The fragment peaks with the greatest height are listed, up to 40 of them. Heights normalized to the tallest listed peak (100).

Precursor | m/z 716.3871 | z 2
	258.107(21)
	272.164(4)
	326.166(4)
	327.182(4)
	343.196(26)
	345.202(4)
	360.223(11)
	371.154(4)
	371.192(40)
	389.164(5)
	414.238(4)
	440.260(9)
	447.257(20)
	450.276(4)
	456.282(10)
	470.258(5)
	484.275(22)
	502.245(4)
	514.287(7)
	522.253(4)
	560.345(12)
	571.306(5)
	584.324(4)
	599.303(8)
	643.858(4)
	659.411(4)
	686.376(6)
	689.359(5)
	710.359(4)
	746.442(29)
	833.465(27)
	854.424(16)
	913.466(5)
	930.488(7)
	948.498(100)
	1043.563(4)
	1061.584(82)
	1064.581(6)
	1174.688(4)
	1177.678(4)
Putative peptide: AGEIIDSSVLSVNK (99%)
Mods: none; Matched intensity: 84%; Cleavages seen: 9 of 13; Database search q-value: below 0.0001; Organism: Flavobacterium johnsoniae; Neutral mass: 1430.760 Da
Fragment assignments: 258.107 is b3; 343.196 is y3-NH3; 360.223 is y3; 371.192 is b4; 389.164 is DSSV internal; 414.238 is LSVN internal; 447.257 is y4; 456.282 is a5; 484.275 is b5; 560.345 is y5; 571.306 is a6; 599.303 is b6; 643.858 is y12-NH3++; 659.411 is y6; 746.442 is y7; 833.465 is y8; 854.424 is b9-H2O; 930.488 is y9-H2O; 948.498 is y9; 1043.563 is y10-H2O; 1061.584 is y10; 1174.688 is y11

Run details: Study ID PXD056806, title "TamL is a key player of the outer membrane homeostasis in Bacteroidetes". Origin (species): Flavobacterium johnsoniae. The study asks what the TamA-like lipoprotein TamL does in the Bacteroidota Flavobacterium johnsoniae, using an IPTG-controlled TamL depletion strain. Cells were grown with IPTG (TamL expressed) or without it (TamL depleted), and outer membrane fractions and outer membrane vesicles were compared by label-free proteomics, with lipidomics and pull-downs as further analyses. The protein sample was treated with trypsin for digestion. Instrument for these spectra: timsTOF Pro.